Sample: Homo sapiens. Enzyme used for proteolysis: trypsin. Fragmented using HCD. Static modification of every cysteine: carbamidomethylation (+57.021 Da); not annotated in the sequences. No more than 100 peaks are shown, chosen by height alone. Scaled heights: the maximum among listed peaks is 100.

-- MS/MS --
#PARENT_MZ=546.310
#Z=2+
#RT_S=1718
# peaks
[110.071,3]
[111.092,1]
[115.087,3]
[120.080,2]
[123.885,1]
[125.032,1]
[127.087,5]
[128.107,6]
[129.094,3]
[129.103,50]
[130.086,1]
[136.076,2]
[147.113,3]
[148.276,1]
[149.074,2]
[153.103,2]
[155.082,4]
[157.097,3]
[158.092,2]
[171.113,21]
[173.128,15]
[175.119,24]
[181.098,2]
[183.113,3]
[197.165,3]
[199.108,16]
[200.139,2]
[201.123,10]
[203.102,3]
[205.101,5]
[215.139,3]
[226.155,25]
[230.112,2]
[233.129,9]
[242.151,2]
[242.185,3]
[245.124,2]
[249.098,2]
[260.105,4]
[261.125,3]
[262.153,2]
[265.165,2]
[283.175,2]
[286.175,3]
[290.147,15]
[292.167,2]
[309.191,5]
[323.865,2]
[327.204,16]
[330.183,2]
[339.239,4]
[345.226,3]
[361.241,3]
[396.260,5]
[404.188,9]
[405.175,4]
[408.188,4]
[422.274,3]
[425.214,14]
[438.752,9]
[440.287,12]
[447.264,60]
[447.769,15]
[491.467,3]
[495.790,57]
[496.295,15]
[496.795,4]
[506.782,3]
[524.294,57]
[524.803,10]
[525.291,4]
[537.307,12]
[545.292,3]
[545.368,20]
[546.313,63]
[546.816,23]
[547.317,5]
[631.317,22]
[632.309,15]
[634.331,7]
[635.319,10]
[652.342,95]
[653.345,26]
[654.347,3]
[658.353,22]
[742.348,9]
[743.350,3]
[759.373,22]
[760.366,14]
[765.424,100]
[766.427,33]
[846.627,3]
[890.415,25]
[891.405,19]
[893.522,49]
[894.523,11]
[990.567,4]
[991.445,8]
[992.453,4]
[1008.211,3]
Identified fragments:
* 765.42 = y6
* 652.34 = y5
* 546.31 = p++
* 447.26 = y7++
* 495.79 = y8++
* 893.52 = y7
* 766.43 = y6 isotope
* 653.35 = y5 isotope
* 226.16 = internal PK
* 175.12 = y1
* 546.82 = p++ isotope
* 171.11 = a2
* 327.20 = b3
* 199.11 = b2
* 447.77 = y7++ isotope
* 496.30 = y8++ isotope
* 425.21 = y3
* 537.31 = p-H2O++
* 440.29 = b4
* 894.52 = y7 isotope
* 635.32 = y5-NH3
* 438.75 = y7-NH3++
* 634.33 = y5-H2O
* 309.19 = b3-H2O
* 547.32 = p++ 2nd isotope
* 990.57 = y8
* 496.80 = y8++ 2nd isotope
* 339.24 = internal PKI
* 408.19 = y3-NH3
* 242.19 = internal KI
* 654.35 = y5 2nd isotope
* 422.27 = b4-H2O
* 262.15 = y2
* 245.12 = y2-NH3
* 242.15 = internal IQ
* 136.08 = immonium Y
* 158.09 = y1-NH3
* 181.10 = b2-H2O
Proposed sequence: TPKIQVYSR - 90%
Matched intensity: 61%
Bonds covered: 7 of 8
Protein: Beta-2-microglobulin (B2M, P61769)
Location: 24-32
Taxon: Homo sapiens
Neutral mass: 1090.605 Da
Residues whose order the peaks leave open: Q5-V6